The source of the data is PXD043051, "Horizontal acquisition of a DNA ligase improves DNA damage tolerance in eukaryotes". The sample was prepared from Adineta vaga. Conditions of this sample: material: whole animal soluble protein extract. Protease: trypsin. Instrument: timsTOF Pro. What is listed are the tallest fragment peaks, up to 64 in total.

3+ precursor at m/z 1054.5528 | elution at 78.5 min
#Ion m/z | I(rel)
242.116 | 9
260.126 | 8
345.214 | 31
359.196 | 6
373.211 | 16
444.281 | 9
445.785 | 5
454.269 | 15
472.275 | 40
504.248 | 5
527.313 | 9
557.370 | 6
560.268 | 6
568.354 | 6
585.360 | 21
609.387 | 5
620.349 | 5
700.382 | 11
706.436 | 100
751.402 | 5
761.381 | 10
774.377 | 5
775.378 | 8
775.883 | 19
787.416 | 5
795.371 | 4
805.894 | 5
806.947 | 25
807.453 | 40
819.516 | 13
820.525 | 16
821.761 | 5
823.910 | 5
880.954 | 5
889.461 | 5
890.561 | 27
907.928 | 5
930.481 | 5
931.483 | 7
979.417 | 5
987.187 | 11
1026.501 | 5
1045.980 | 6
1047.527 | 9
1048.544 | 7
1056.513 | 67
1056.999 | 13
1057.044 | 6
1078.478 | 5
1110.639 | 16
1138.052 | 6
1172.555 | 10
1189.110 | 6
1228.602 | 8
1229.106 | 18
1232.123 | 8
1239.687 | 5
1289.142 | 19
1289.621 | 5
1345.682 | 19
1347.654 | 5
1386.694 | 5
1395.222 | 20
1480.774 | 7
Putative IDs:
  TTGIVLDS[Dehydrated]GDGVTHDVPIYEGYALPHAILR (outside chance)
  TTGIVLDSGDGVT[Dehydrated]HDVPIYEGYALPHAILR (outside chance)
  TTGIVLDSGD[Dehydrated]GVTHDVPIYEGYALPHAILR (outside chance)
  TTGIVLDSGDGVTHD[Dehydrated]VPIYEGYALPHAILR (outside chance)
Too few site-determining ions to place the modification firmly.
Assigned peaks, assuming the first:
* 706.436 = y6
* 807.453 = y14²⁺ 13C
* 472.275 = b5
* 345.214 = y6-NH3²⁺
* 890.561 = y8
* 806.947 = y14²⁺
* 585.360 = b6
* 1395.222 = y26²⁺
* 1289.142 = y24²⁺
* 1345.682 = b26²⁺
* 1229.106 = b24²⁺ 13C
* 373.211 = b4
* 1110.639 = y10
* 454.269 = b5-H2O
* 819.516 = y7
* 700.382 = b7
* 987.187 = y28³⁺
* 242.116 = b3-H2O
* 444.281 = a5
* 527.313 = y9²⁺
* 1228.602 = b24²⁺
* 775.378 = b16²⁺
* 260.126 = b3
* 1048.544 = parent-H2O³⁺
* 557.370 = a6
* 560.268 = int PIYEG
* 1026.501 = b20²⁺
* 751.402 = b8-H2O
* 823.910 = b17²⁺
* 1386.694 = y26-NH3²⁺
* 609.387 = y5
* 620.349 = y11²⁺
* 445.785 = y8²⁺
* 1239.687 = y11